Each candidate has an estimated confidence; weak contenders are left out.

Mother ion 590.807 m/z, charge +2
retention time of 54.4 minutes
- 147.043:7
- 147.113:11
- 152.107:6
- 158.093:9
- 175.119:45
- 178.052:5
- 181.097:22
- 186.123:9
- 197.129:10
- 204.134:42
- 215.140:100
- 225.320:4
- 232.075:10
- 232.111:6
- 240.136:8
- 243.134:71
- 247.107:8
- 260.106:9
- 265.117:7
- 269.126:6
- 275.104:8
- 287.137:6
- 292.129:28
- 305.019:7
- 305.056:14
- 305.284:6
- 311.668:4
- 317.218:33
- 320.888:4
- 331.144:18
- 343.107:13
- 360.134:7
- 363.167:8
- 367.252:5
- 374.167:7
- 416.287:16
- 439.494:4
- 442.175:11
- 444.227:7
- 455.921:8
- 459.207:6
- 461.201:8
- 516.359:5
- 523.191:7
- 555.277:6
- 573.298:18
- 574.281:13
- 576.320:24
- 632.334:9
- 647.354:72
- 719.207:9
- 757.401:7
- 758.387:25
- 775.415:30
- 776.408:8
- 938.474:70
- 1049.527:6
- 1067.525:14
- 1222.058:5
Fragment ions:
147.113 y1
186.123 y2-H2O
204.134 y2
215.140 a2
232.075 int(AC(+57.02))
232.111 int(C(+57.02)V-CO)
243.134 b2
260.106 int(C(+57.02)V)
292.129 int(YQ)
317.218 y3
331.144 int(AC(+57.02)V)
360.134 int(QAC(+57.02))
363.167 int(YQA)
416.287 y4
444.227 int(AC(+57.02)VL)
576.320 y5
647.354 y6
758.387 y7-NH3
775.415 y7
938.474 y8
1067.525 y9
Suggested sequence: LEYQAC(+57.02)VLGK, probability 99%
Chemical formula: C52H85N13O16S
Theoretical neutral mass: 1179.5958 Da
Intensity explained: 64%
Backbone bonds with an ion: 9 of 9
Order taken from the database: none

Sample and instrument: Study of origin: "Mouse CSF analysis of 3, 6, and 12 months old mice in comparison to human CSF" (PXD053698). The study covers Homo sapiens and Mus musculus. Proteolysis was carried out with trypsin. Data were collected with HCD fragmentation on Q Exactive.